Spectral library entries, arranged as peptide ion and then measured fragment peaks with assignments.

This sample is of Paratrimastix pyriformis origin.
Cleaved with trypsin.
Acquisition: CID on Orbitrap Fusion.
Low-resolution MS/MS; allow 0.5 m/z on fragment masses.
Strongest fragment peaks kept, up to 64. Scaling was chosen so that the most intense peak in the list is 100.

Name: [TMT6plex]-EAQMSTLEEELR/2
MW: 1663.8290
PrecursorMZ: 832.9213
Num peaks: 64
271.1 6 y2-NH3
288.3 42 y2
331.3 17 a1
359.2 31 b1
402.2 6 a2
417.2 15 y3
421.2 8
430.3 26 b2
447.2 5
486.8 8
530.3 6 a3
542.1 5
546.3 47 y4
558.3 49 b3
560.2 6
661.2 12
675.2 14
689.3 33 b4
690.4 5 b4 13C
758.3 7 b5-H2O
768.6 9
776.5 19 b5
788.4 15 y6
801.0 43
802.0 9
805.3 5
810.9 24
811.9 31
814.9 23
817.0 14
820.7 8
824.1 100 p-H2O²⁺
859.5 18 b6-H2O
877.4 28 b6
889.3 15 y7
890.3 6 y7 13C
958.4 8 y8-H2O
962.5 8 a7
972.4 11
976.4 39 y8
977.0 8
990.5 30 b7
1107.6 32 y9
1108.4 16 y9 13C
1119.6 67 b8
1120.3 6
1218.8 12
1235.6 21 y10
1236.6 5 y10 13C
1248.7 42 b9
1249.8 5 b9 13C
1306.7 57 y11
1307.6 5 y11 13C
1349.8 7 a10
1377.7 86 b10
1378.6 8 b10 13C
1435.8 19
1490.8 22 b11
1492.8 7
1506.7 11
1507.7 17
1508.8 18
1509.8 52
1510.8 27
Estimated confidence: 0.99

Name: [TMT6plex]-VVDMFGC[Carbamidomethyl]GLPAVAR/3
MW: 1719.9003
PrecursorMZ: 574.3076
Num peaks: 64
230.2 6
246.1 4 y2
257.2 10 y5²⁺
328.9 2
345.1 4 y3
376.1 3
402.4 4
411.3 9 b5²⁺ or b2-NH3
416.2 3 y4
422.2 5 y8²⁺
439.7 10 b6²⁺
441.8 2
448.3 10
449.1 5
450.8 14 y9²⁺
474.4 6
477.8 2
480.4 2
481.3 3
490.5 4
502.8 33
508.3 2
513.3 100 y5
514.3 11 y5 13C
519.8 14 b7²⁺
533.4 2
536.7 7
537.7 5
547.2 12
548.3 26 b8²⁺
556.0 4
559.6 2
562.9 4
565.2 3
565.9 6
567.9 3
604.8 82 b9²⁺
606.4 7
615.2 4
616.1 3
620.5 3
626.3 5 y6
627.2 6
628.5 2
630.2 3
663.5 3
674.2 6
683.4 21 y7
684.3 4 y7 13C
688.9 3
690.5 2
738.3 11 b12²⁺
773.8 3
821.6 12 b5
843.4 3 y8
878.5 4 b6
900.5 3 y9
901.5 4
917.5 6
918.6 10
979.6 2
1095.6 15 b8
1096.5 3 b8 13C
1208.7 7 b9
Estimated confidence: 0.99

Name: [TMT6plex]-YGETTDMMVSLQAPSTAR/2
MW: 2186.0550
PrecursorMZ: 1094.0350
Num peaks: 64
393.2 9 b1
531.4 16
551.3 15 a3
579.2 31 b3
580.1 18
602.1 10
603.2 9
681.2 8
730.3 17 y7
731.2 13
755.3 17
756.6 8
781.3 8 b5
796.0 9 y15-H2O²⁺
872.3 9
879.9 11
887.9 8
896.4 100 b6
897.3 58 b6 13C
930.5 37 y9
931.5 33
951.1 8
998.4 11
1017.5 8
1027.3 22
1028.4 14
1029.9 15
1041.5 10
1045.1 8
1056.7 16
1063.5 10
1067.6 8
1070.6 29
1072.4 27
1076.6 22
1077.4 8
1085.7 37
1158.6 21 b8
1159.4 18 b8 13C
1160.5 22 y11
1161.7 16 y11 13C
1181.8 10
1257.6 31 b9
1258.6 21 b9 13C
1291.6 45 y12
1292.7 72
1293.8 15
1317.4 11
1344.7 16 b10
1345.7 11 b10 13C
1406.7 15 y13
1407.7 15 y13 13C
1440.8 8
1464.7 10
1507.7 8 y14
1508.8 13
1585.8 9 b12
1586.9 29
1608.8 20 y15
1609.8 38
1657.8 14
1794.8 8 y17
1795.8 18
1959.2 18
Estimated confidence: 0.99

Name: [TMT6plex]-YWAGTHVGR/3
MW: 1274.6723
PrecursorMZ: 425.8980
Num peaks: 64
175.2 3 y1
230.3 2
232.2 11 y2
234.7 19 y4²⁺
235.5 2
237.1 2
247.6 2
276.3 6
285.2 5 y5²⁺
285.8 2
290.3 2
303.2 7
304.8 2
311.8 2
314.0 9 y6²⁺
325.9 2
331.3 28 y3
332.3 2
340.4 2
349.3 2 y7²⁺
371.3 2
381.9 6
393.5 5
395.0 2
398.9 2
405.1 59 b5²⁺
405.9 3
408.4 3
410.2 2
411.3 3
414.1 4
415.3 3
417.0 3
419.4 4
420.0 100 p-H2O³⁺
421.0 3
433.6 2
437.4 2
442.4 3 y8²⁺
450.3 4
451.2 3
459.4 8
464.4 7
468.2 19 y4
469.3 4 y4 13C
472.2 2
473.3 14 b6²⁺
521.3 5
522.8 5 b7²⁺
551.1 8 b8²⁺ or a2
559.5 2
560.7 6
569.4 4 y5
579.2 6 b2
591.9 2
626.3 9 y6
628.2 3
650.3 9 b3
707.3 9 b4
708.3 2 b4 13C
764.4 1
790.3 2
808.4 10 b5
809.5 2 b5 13C
Estimated confidence: 0.99

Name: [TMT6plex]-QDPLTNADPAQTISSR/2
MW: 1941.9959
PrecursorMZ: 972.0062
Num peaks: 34
330.3 2 a1
358.3 4 b1
472.2 1
473.2 35 b2
474.0 4
563.3 1 y5
683.3 3 b4
766.4 1
784.4 2
841.4 3 y8-H2O
842.6 2 y8-NH3
859.6 100 y8
898.5 3 b6
950.0 2
954.4 2
962.8 2
963.5 4
1045.5 2
1066.6 1 b8-H2O
1067.5 3 b8-NH3
1084.7 76 b8
1159.8 3 y11
1252.7 1 b10
1260.7 3 y12
1380.8 1 b11
1452.8 2 y14-H2O
1453.8 1
1470.8 40 y14
1471.8 9 y14 13C
1473.8 1
1585.8 3 y15
1594.8 1 b13
1784.9 1
1785.8 2
Estimated confidence: 0.99

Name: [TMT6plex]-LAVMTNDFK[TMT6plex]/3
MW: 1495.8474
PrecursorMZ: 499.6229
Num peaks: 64
216.2 2
230.2 5
262.2 4 y2²⁺
314.1 2
319.7 4 y3²⁺
323.0 4
331.1 7
332.1 2
343.3 2 b1
364.3 7
367.6 2
368.3 2
373.4 14 b5²⁺
375.3 4
376.4 86 y1
377.4 8 y1 13C
393.1 2
409.9 2
414.2 5 b2
418.7 14 y5-NH3²⁺ or y5-H2O²⁺
419.4 2
421.3 9 b6-H2O²⁺
427.3 18 y5²⁺
430.4 5 b6²⁺
433.2 5
462.1 6
478.2 2
479.1 24
482.2 5
484.0 5
485.3 2
487.0 2
487.9 100 b7²⁺
489.1 3
490.4 4
491.2 3
493.7 44 p-H2O³⁺
494.8 2
513.3 24 b3
514.3 4 b3 13C
522.2 3
523.3 43 y2
524.3 10 y2 13C
530.0 3
538.0 2
538.8 11
543.7 2
547.4 4
552.8 23 b8-H2O²⁺ or b8-NH3²⁺
561.4 34 b8²⁺
564.2 2
638.3 17 y3
639.3 4 y3 13C
644.3 37 b4
645.4 10 b4 13C
727.3 2
735.4 2
745.4 13 b5
746.4 3 b5 13C
752.5 4
836.3 2
859.3 2
974.5 8 b7
975.6 3 b7 13C
Estimated confidence: 0.99